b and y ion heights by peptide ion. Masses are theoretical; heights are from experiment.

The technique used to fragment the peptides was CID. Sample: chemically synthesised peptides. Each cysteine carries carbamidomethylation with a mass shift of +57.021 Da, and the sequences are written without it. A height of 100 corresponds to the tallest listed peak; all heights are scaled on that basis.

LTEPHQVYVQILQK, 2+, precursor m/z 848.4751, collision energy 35
275.171	3	y(2)
388.255	9	y(3)
501.340	7	y(4)
534.280	1	b(9)++
578.293	4	b(5)
598.309	6	b(10)++
628.362	23	y(10)++
629.398	13	y(5)
654.851	4	b(11)++
676.888	100	y(11)++
706.352	9	b(6)
711.393	2	b(12)++
728.466	13	y(6)
741.409	7	y(12)++
775.422	1	b(13)++
791.933	7	y(13)++
805.420	17	b(7)
891.530	42	y(7)
968.484	7	b(8)
990.598	34	y(8)
1067.552	12	b(9)
1118.657	29	y(9)
1195.611	11	b(10)
1255.716	6	y(10)
1308.695	14	b(11)
1352.769	12	y(11)
1421.779	12	b(12)
1549.837	3	b(13)

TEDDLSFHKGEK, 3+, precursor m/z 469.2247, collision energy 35
231.098	14	b(2)
346.124	1	b(3)
373.203	1	y(6)++
416.719	2	y(7)++
461.151	3	b(4)
473.261	2	y(8)++
530.775	6	y(9)++
588.288	100	y(10)++
630.281	2	b(11)++
652.810	12	y(11)++

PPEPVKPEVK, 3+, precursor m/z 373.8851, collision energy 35
147.113	11	y(1)
195.113	5	b(2)
236.642	27	y(4)++
246.181	75	y(2)
300.689	4	y(5)++
324.155	19	b(3)
350.224	2	y(6)++
398.750	43	y(7)++
421.208	5	b(4)
437.737	100	b(8)++
463.271	3	y(8)++
472.277	70	y(4)
487.271	18	b(9)++
511.798	57	y(9)++
520.277	55	b(5)
600.372	6	y(5)
648.372	13	b(6)
796.493	15	y(7)

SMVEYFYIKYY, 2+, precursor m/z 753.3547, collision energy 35
219.080	1	b(2)
318.148	4	b(3)
345.145	66	y(2)
375.197	1	y(5)++
447.191	4	b(4)
473.239	55	y(3)
530.263	2	y(7)++
581.286	11	b(9)++
586.324	18	y(4)
594.784	2	y(8)++
610.254	13	b(5)
644.318	13	y(9)++
662.818	13	b(10)++
709.839	6	y(10)++
757.323	4	b(6)
896.455	23	y(6)
920.386	18	b(7)
1033.470	100	b(8)
1059.519	14	y(7)
1161.565	80	b(9)
1188.561	9	y(8)
1287.630	8	y(9)
1324.628	47	b(10)

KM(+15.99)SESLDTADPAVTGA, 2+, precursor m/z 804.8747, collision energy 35
248.124	9	y(3)
347.193	6	y(4)
454.705	3	b(8)++
492.212	5	b(4)
515.282	67	y(6)
547.737	1	b(10)++
579.244	5	b(5)
596.264	2	b(11)++
630.309	26	y(7)
631.782	15	b(12)++
681.316	43	b(13)++
692.328	18	b(6)
701.346	10	y(8)
731.840	59	b(14)++
760.351	24	b(15)++
807.355	2	b(7)
908.403	14	b(8)
917.421	9	y(10)
979.440	44	b(9)
1030.505	7	y(11)
1094.467	100	b(10)
1117.537	5	y(12)
1191.520	1	b(11)
1246.580	2	y(13)
1262.557	17	b(12)
1333.612	2	y(14)
1361.625	62	b(13)

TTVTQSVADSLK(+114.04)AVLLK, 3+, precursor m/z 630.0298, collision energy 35
203.103	8	b(2)
260.197	3	y(2)
373.281	8	y(3)
393.266	2	y(6)++
403.219	3	b(4)
449.808	2	y(7)++
472.349	3	y(4)
493.324	7	y(8)++
531.277	2	b(5)
543.386	7	y(5)
550.837	6	y(9)++
586.356	13	y(10)++
618.309	26	b(6)
679.406	17	y(12)++
708.870	2	b(13)++
717.378	2	b(7)
743.435	11	y(13)++
758.404	2	b(14)++
785.524	8	y(6)
788.415	1	b(8)
793.959	63	y(14)++
814.946	2	b(15)++
843.493	100	y(15)++
871.488	2	b(16)++
894.017	6	y(16)++
898.608	2	y(7)
903.442	2	b(9)
985.640	2	y(8)
1100.667	2	y(9)
1171.704	3	y(10)

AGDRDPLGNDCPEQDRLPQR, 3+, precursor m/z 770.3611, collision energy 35
244.093	2	b(3)
335.211	19	y(5)++
391.693	1	b(8)++
400.230	11	y(3)
456.754	7	y(7)++
506.228	1	b(10)++
513.314	7	y(4)
515.221	33	b(5)
521.275	2	y(8)++
569.802	8	y(9)++
586.243	2	b(11)++
612.274	2	b(6)
634.770	11	b(12)++
649.817	100	y(10)++
669.415	10	y(5)
699.291	5	b(13)++
707.331	6	y(11)++
725.358	6	b(7)
763.320	2	b(14)++
764.352	3	y(12)++
782.379	1	b(8)
784.442	1	y(6)
792.863	5	y(13)++
849.405	3	y(14)++
896.422	3	b(9)
897.931	69	y(15)++
898.884	21	b(16)++
912.501	3	y(7)
955.427	8	b(17)++
1011.449	56	b(10)
1067.982	10	b(19)++
1091.009	1	y(18)++
1138.596	1	y(9)
1171.480	4	b(11)
1397.575	2	b(13)
1640.661	5	b(15)

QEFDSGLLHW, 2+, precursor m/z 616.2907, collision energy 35
205.097	3	y(1)
258.108	2	b(2)
342.156	11	y(2)
405.177	1	b(3)
455.240	11	y(3)
487.740	7	y(8)++
514.246	6	b(9)++
520.204	1	b(4)
568.324	5	y(4)
607.236	100	b(5)
625.346	11	y(5)
712.378	15	y(6)
827.405	8	y(7)
974.473	7	y(8)
1027.484	2	b(9)